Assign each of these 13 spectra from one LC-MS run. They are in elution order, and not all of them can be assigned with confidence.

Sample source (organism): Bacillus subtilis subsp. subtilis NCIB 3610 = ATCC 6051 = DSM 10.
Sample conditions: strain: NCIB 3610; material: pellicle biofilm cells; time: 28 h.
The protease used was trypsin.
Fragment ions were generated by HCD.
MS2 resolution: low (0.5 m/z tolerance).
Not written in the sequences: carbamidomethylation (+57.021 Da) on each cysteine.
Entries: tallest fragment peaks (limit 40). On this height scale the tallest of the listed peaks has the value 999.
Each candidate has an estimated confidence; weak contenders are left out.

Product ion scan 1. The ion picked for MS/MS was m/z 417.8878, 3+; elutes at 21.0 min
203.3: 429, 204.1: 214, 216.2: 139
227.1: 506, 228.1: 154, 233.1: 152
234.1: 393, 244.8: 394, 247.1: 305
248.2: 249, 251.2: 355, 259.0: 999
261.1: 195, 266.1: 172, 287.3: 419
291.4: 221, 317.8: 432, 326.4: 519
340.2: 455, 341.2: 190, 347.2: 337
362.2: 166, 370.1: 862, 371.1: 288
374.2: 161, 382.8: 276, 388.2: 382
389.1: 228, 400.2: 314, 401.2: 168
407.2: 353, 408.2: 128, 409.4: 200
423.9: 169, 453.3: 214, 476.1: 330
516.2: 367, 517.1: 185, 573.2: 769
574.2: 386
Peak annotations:
- 233.1: b2-H2O+
- 234.1: y2+
- 251.2: b2+
- 287.3: y5++
- 347.2: y3+
- 388.2: b3+
- 453.3: b7++
- 476.1: y4+
- 516.2: b4+
- 573.2: y5+
- 574.2: y5+ M+1
Assignment: HLHQYPELSK (firm)
Formula: C57H86N16O16
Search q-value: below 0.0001
Protein: N-acetyl-L-cysteine deacetylase (sndA, O34980)
Location: 47-56
Precursor neutral mass: 1250.642 Da

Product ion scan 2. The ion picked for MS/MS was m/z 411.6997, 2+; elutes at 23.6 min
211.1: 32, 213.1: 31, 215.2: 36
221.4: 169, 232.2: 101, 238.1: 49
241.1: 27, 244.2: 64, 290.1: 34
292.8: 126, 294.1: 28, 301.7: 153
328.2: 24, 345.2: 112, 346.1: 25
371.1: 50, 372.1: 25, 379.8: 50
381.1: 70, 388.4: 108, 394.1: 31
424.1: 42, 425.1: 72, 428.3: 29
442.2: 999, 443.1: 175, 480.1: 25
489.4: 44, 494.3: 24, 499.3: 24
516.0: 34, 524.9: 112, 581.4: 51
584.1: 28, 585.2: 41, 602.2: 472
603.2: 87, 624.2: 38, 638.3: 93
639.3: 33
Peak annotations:
- 215.2: y2-NH3+
- 232.2: y2+
- 301.7: y5++
- 328.2: y3-NH3+
- 345.2: y3+
- 381.1: b3+
- 442.2: y4+
- 443.1: y4+ M+1
- 585.2: y5-NH3+
- 602.2: y5+
- 603.2: y5+ M+1
Assignment: GYCPLGR (firm)
Formula: C35H55N11O10S
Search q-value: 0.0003
Protein: Beta-xylosidase (xynB, P94489)
Location: 281-287
Precursor neutral mass: 821.385 Da

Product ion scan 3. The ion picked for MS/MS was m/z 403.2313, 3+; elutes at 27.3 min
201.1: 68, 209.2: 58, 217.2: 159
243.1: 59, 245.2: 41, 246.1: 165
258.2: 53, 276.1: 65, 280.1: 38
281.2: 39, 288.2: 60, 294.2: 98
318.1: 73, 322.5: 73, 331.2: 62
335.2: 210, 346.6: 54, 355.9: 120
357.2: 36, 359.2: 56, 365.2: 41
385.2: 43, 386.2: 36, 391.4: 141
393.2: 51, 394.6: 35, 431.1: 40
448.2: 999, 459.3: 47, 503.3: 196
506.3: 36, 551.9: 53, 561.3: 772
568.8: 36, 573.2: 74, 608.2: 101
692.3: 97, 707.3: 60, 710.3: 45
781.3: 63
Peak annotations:
- 276.1: y2+
- 318.1: b6++
- 355.9: y6++
- 391.4: y7++
- 448.2: y8++
- 503.3: y9-NH3++ or y9-H2O++
- 568.8: y10++
- 573.2: y5+
- 692.3: y6-H2O+
- 710.3: y6+
- 781.3: y7+
Assignment: ANQIAHALIEK (firm)
Formula: C53H90N16O16
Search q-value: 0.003
Protein: Plipastatin synthase subunit B (ppsB, P39846)
Location: 504-514
Precursor neutral mass: 1206.672 Da

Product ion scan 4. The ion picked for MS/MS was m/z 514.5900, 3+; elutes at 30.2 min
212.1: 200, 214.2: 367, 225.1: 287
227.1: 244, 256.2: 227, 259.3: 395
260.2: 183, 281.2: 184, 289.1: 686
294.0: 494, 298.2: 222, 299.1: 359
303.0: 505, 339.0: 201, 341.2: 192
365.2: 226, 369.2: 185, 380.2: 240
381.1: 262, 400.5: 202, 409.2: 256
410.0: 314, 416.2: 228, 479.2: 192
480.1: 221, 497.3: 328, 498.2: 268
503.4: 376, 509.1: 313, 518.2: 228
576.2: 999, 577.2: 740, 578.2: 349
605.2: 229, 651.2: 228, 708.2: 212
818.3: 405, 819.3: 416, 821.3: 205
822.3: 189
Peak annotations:
- 214.2: a2+
- 225.1: b2-NH3+
- 281.2: b3-H2O+
- 299.1: b3+
- 365.2: y3+
- 380.2: b4-H2O+
- 381.1: b4-NH3+
- 409.2: b8-H2O++ or y11-H2O+++
- 479.2: y4+
- 518.2: b5-NH3+
- 576.2: y5+
- 651.2: y12++
- 821.3: y7+
Assignment: QIGVHSVNMPNSMK (good)
Formula: C64H108N20O20S2
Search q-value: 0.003
Protein: Sporulation-specific transcriptional regulator GerR (gerR, O34549)
Location: 78-91
Precursor neutral mass: 1540.748 Da

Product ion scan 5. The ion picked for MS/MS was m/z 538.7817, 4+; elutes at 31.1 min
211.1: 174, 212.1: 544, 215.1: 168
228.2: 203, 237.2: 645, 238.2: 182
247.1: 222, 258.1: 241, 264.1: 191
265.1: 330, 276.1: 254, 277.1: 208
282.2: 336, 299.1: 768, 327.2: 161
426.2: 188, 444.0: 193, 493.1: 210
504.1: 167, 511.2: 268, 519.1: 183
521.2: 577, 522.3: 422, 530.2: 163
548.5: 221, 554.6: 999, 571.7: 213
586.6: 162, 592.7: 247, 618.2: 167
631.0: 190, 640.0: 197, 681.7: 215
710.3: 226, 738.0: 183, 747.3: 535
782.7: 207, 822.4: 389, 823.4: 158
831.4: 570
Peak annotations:
- 237.2: a2+
- 247.1: b2-H2O+
- 258.1: y2-H2O+
- 265.1: b2+
- 276.1: y2+
- 519.1: y5+
- 554.6: y16+++
- 571.7: y11++
- 618.2: y6+
- 640.0: y12++
- 747.3: y7+
- 782.7: y15++
- 831.4: y16++
Assignment: YTINPAITHGLSHEVGSVEK (firm)
Formula: C95H150N26O31
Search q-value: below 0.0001
Protein: Urease subunit alpha (ureC, P77837)
Location: 409-428
Precursor neutral mass: 2151.098 Da

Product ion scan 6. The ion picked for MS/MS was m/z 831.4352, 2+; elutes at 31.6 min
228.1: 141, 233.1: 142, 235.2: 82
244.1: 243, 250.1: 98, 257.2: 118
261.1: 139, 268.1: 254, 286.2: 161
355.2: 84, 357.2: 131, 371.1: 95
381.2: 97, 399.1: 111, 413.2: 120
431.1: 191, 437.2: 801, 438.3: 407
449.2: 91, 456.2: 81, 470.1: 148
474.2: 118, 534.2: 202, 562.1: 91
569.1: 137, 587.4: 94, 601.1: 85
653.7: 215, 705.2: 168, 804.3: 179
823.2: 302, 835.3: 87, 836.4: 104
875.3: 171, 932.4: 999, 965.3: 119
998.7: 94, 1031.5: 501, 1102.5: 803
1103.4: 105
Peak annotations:
- 233.1: a2+
- 261.1: b2+
- 399.1: y3-H2O+
- 705.2: y6+
- 804.3: y7+
- 823.2: precursor-NH3++
- 875.3: y8+
- 932.4: y9+
- 1031.5: y10+
- 1102.5: y11+
- 1103.4: y11+ M+1
Assignment: YPSVIAVGAVNSSNQR (good)
Formula: C71H116N22O24
Precursor neutral mass: 1660.856 Da

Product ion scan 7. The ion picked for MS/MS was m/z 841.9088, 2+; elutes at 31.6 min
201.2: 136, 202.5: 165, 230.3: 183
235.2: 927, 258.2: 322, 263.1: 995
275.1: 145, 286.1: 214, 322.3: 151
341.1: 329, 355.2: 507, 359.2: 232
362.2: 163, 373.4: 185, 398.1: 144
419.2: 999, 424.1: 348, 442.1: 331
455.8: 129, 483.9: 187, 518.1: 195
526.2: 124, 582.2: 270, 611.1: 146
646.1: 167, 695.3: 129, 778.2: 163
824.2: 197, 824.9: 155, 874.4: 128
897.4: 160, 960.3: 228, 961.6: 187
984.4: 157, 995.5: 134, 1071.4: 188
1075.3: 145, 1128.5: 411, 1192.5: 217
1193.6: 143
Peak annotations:
- 235.2: a2+
- 263.1: b2+
- 322.3: y2+
- 362.2: b3+
- 419.2: y3+
- 518.1: y4+
- 646.1: y5+
- 874.4: y7+
- 961.6: y8+
- 1192.5: y11+
- 1193.6: y11+ M+1
Assignment: VYVEGSSSDIQVPM(ox)R (firm)
Formula: C71H115N19O26S
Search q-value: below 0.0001
Protein: Phosphomethylpyrimidine synthase (thiC, P45740)
Location: 23-37
Precursor neutral mass: 1681.803 Da

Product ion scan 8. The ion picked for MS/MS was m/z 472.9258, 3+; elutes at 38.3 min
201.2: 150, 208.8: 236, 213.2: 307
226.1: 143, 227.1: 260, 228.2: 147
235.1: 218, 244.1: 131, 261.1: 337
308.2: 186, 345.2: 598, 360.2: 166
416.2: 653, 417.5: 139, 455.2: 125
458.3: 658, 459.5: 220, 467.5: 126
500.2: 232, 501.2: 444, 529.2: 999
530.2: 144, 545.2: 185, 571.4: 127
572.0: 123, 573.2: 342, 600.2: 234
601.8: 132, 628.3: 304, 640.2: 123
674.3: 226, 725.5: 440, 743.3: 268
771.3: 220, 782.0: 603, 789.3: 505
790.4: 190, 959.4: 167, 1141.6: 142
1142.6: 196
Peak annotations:
- 208.8: b3++
- 345.2: y3+
- 416.2: b3+
- 458.3: y4+
- 459.5: y4+ M+1
- 501.2: y9++
- 529.2: b4+
- 530.2: b4+ M+1
- 573.2: y5+
- 628.3: b5+
- 674.3: y6+
- 743.3: b6+
- 771.3: y7-H2O+
- 789.3: y7+
- 790.4: y7+ M+1
- 959.4: b8+
Assignment: RVCLVDTDIGLR (firm)
Formula: C59H105N19O19S
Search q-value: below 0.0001
Protein: Septum site-determining protein MinD (minD, Q01464)
Location: 33-44
Precursor neutral mass: 1415.756 Da

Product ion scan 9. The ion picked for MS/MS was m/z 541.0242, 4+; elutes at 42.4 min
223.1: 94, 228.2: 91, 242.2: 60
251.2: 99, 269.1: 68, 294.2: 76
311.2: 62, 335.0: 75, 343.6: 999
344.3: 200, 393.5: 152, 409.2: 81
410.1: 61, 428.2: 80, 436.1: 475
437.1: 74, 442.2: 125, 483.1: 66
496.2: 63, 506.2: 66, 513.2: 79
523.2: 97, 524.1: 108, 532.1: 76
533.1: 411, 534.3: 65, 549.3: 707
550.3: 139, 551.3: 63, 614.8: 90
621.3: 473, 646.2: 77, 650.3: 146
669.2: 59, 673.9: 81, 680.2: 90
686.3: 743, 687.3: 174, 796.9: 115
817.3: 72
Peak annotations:
- 294.2: y2+
- 409.2: y7++
- 621.3: y10++ or y16+++
- 650.3: y17+++
- 673.9: y18+++
- 680.2: y6+
- 796.9: y13++ or b15-H2O++
- 817.3: y7+
Assignment: AAASPTAHDVYLFHEGSLFK (good)
Formula: C100H145N25O29
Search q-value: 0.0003
Protein: 1,4-alpha-glucan branching enzyme GlgB (glgB, P39118)
Location: 2-21
Precursor neutral mass: 2160.068 Da

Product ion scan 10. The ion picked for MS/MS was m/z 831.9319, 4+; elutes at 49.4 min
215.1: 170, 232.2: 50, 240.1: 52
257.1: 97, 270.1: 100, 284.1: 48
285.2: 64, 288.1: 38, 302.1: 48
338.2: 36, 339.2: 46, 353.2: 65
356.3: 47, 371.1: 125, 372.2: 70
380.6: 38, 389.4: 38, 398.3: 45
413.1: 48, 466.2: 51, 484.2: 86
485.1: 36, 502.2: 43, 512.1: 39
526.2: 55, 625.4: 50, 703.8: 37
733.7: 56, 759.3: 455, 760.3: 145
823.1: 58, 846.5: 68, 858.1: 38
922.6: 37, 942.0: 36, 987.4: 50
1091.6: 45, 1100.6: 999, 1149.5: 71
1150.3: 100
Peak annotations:
- 215.1: b2+
- 232.2: y2+
- 284.1: b3-H2O+
- 302.1: b3+
- 371.1: b4-H2O+
- 484.2: b5-H2O+
- 485.1: b5-H2O+ M+1
- 502.2: b5+
- 759.3: y7+
- 760.3: y7+ M+1
- 858.1: y15++
- 922.6: y16++
- 987.4: y9+
- 1100.6: y10+
- 1149.5: y20++
Assignment: TLSSIIGVQQVPEEETHRYGIIDPLTSEGR (good)
Formula: C144H234N40O50
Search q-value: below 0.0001
Protein: UTP--glucose-1-phosphate uridylyltransferase (gtaB, Q05852)
Location: 152-181
Precursor neutral mass: 3323.698 Da

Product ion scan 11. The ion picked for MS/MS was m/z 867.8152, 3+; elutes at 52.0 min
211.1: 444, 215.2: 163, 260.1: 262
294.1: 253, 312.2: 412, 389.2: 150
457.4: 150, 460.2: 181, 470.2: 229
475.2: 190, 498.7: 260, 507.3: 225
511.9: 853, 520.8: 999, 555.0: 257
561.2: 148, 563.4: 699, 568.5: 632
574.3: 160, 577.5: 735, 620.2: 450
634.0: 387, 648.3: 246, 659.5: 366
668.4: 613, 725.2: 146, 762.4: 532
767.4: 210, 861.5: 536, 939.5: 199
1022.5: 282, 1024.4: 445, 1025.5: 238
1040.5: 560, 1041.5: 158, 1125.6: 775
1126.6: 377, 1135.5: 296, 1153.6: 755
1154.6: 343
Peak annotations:
- 260.1: y2+
- 389.2: y3+
- 460.2: y4+
- 470.2: b8++
- 507.3: b4+
- 520.8: b9++
- 561.2: y5+
- 563.4: y10++
- 577.5: b10++
- 620.2: y11++ or b5+
- 634.0: b11++
- 648.3: y6+
- 668.4: y12++
- 725.2: y13++
- 762.4: y7+
- 767.4: b6+
- 861.5: y8+
- 939.5: b8+
- 1022.5: b9-H2O+
- 1024.4: y9+
- 1025.5: y9+ M+1
- 1040.5: b9+
- 1041.5: b9+ M+1
- 1125.6: y10+
- 1126.6: y10+ M+1
- 1135.5: b10-H2O+
- 1153.6: b10+
- 1154.6: b10+ M+1
Assignment: KLQHIFGDTIIPLTYVNSTAEIK (firm)
Formula: C120H193N29O35
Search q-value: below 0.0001
Protein: Quinolinate synthase (nadA, Q9KWZ1)
Location: 127-149
Precursor neutral mass: 2600.424 Da

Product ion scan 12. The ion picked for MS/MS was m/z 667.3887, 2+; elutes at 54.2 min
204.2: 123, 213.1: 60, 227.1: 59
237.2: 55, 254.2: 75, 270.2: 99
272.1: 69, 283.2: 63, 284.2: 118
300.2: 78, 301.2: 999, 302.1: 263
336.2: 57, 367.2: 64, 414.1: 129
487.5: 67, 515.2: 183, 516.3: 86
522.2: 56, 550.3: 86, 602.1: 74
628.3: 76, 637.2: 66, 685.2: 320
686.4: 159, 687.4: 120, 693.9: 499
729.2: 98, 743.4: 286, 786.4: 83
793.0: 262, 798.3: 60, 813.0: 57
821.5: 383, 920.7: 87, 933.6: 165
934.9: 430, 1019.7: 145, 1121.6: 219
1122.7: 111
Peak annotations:
- 213.1: b2+
- 270.2: b3+
- 687.4: y6+
- 743.4: b7-H2O+
- 786.4: y7+
- 933.6: y8+
- 1121.6: y10+
- 1122.7: y10+ M+1
Assignment: VIGMFVNTLALR (tentative) or VLGMFVNTLALR (tentative)
The sequence fits with Ile and with Leu.
Precursor neutral mass: 1332.763 Da

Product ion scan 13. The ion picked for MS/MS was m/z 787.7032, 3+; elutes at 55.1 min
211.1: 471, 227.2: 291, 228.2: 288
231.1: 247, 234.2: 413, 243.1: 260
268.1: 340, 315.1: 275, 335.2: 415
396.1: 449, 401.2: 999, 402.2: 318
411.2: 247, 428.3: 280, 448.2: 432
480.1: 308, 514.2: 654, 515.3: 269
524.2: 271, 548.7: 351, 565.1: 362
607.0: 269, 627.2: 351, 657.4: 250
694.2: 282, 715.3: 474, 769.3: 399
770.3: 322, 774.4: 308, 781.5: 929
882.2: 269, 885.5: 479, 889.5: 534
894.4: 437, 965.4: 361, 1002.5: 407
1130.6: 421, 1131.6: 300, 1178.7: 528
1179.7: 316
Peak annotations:
- 548.7: b9++
- 565.1: y4+
- 694.2: y5+
- 769.3: b6+
- 882.2: b7+
- 894.4: y7+
Assignment: DPYDDYLTINQELSEYNLR (good)
Formula: C104H153N25O38
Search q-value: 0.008
Protein: GTPase Obg (obg, P20964)
Location: 253-271
Precursor neutral mass: 2360.088 Da